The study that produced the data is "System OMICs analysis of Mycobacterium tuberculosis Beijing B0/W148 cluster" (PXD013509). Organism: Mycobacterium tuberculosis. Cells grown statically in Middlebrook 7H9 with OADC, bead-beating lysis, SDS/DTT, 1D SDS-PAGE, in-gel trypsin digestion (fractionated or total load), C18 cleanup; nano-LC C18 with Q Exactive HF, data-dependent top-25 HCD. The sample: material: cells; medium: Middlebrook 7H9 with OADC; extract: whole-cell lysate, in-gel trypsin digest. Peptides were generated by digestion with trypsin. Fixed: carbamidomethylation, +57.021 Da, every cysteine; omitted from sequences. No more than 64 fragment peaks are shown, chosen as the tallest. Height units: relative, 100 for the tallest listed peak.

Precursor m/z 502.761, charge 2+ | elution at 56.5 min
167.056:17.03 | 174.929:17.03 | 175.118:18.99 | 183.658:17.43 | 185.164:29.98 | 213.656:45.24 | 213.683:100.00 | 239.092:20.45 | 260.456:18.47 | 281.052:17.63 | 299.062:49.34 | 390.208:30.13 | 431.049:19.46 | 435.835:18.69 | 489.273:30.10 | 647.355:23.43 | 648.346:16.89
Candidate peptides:
* [-17.0265]-QFVSAVTNR 99%
Modified residues: cyclisation to pyroglutamate on the N-terminus | Elemental formula: C44H69N13O14 | Calculated mass: 1003.5087 Da | Share of listed intensity explained: 21% | Bond coverage: 4 of 8 | Precursor neutral mass: 1003.507 Da
Fragment ions:
ion	m/z
y1	175.118
y3	390.208
y4	489.273
y6	647.355